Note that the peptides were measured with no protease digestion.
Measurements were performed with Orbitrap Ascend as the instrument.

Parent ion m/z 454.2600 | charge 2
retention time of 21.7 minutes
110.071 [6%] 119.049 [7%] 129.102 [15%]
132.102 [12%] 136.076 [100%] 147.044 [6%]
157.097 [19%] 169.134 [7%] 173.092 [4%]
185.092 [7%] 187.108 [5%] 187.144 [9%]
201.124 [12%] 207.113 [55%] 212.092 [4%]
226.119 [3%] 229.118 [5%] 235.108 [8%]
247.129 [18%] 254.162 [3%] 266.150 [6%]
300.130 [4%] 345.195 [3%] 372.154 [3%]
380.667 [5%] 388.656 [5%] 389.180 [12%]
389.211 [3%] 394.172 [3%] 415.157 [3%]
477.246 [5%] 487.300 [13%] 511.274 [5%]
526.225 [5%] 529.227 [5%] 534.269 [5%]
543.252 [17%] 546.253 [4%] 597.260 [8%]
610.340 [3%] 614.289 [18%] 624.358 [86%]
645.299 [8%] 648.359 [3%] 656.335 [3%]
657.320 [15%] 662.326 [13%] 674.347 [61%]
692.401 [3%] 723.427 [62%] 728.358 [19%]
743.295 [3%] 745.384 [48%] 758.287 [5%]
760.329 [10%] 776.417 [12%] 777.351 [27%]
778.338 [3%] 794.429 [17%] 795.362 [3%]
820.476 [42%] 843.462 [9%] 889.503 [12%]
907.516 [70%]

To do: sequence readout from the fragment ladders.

Neutral precursor mass: 906.505 Da, from m/z 454.2600 at charge 2+.

y ions: C-terminus first, starting mass water plus a proton (19.018):
y1 132.102: +113.084 = L/I
y 487.300: +355.198 = an unassigned stretch
y 624.358: +137.058 = H
y 723.427: +99.069 = V
y 820.476: +97.049 = P
Final y -> MH+: 87.04 = S

b ladder from the N-terminus, baseline proton = 1.007:
b2 185.092: +184.085 = a mass that would fit P + S
b 648.359: +463.267 = an unassigned stretch
b 776.417: +128.058 = Q
The last b ion falls 113.09 short of MH+ minus water, which corresponds to L/I

Given the precursor mass, the b ion at 648.359 and the y ion at 487.300 break bonds that are 227.14 apart: a mass that would fit A + R, or L/I + N, or Q + V

Together the steps give SPVH{227.14}QL, with each open stretch written as its mass. L = Leu or Ile.

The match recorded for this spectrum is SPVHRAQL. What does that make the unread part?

The gap of 227.14 is RA, calculated 227.138.
The whole peptide comes to 906.504 Da, against 906.505 measured.

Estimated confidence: secure, 99%
Peak assignments: immonium H (110.071), y1 (132.102), a2 (157.097), b2 (185.092), b3-H2O (266.150), y4 (487.300), y5 (624.358), b6 (648.359), y6 (723.427), b7 (776.417), y7 (820.476), precursor (907.516)
Likely also present: YAKNGQDL, 2+, precursor 454.73. Ions: b2 (235.108), y2 (247.129), b4 (477.246), b5 (534.269), y5 (546.253), b6 (662.326), y6 (674.347), y7 (745.384), b7 (777.351)